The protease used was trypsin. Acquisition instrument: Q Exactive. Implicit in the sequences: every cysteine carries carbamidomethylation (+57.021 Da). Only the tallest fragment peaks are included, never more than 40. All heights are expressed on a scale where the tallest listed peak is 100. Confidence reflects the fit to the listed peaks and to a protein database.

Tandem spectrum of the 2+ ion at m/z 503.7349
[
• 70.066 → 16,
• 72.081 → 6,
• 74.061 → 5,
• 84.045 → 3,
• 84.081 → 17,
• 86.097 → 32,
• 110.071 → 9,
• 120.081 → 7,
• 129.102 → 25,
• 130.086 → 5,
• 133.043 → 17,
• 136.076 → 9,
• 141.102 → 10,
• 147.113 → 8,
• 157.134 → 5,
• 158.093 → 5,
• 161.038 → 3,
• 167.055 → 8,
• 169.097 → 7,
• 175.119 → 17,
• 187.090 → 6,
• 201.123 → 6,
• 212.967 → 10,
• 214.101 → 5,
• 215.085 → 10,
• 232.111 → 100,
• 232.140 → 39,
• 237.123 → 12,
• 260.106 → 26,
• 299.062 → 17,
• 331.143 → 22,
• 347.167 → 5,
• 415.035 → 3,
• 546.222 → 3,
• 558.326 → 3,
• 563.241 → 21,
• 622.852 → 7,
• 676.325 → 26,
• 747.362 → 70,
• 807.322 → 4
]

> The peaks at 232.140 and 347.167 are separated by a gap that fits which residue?
It works out to 115.027, which fits aspartate (D) (residue mass 115.027).

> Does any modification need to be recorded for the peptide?
No, none.

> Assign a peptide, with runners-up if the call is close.
CVALSEDGR [99%]

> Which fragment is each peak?
72.081 = imm(V); 84.045 = imm(E-H2O); 86.097 = imm(L/I); 133.043 = a1; 158.093 = y1-NH3; 175.119 = y1; 201.123 = internal LS; 232.111 = a2; 232.140 = y2; 260.106 = b2; 331.143 = b3; 347.167 = y3; 563.241 = y5; 676.325 = y6; 747.362 = y7

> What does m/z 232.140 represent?
m/z: 232.140 | Ion: y2 | Description: the last 2 residues (GR), charge 1+

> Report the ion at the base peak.
m/z 232.111: a2, the first 2 residues (CV), charge 1+, minus CO.